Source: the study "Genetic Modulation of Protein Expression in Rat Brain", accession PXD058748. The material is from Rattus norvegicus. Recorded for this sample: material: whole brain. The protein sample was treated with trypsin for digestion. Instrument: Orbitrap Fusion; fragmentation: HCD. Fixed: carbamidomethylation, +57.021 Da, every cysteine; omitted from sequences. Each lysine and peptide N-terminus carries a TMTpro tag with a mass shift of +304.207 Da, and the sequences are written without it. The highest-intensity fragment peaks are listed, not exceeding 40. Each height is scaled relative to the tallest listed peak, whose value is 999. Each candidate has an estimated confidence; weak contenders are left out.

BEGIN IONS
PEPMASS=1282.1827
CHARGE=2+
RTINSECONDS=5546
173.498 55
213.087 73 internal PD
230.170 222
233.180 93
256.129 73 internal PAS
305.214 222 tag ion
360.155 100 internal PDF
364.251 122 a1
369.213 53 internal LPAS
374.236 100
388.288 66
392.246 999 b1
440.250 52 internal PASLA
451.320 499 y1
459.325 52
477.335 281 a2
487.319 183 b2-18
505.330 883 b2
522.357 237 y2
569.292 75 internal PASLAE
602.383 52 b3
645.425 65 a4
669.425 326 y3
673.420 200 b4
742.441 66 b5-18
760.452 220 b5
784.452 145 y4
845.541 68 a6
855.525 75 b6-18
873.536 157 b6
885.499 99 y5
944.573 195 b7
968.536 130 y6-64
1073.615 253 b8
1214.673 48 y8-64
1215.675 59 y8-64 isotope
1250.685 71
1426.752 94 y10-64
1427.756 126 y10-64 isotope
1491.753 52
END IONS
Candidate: SLPASLAEPDFVM[+15.9949]TDFAK (confidence 99%)
Formula: C104[13C]14H185N21[15N]4O35S; Theoretical neutral mass: 2562.3537 Da; Bond coverage: 13 of 17; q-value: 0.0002; From protein: Ubiquitin-like modifier-activating enzyme 1 (Uba1, Q5U300)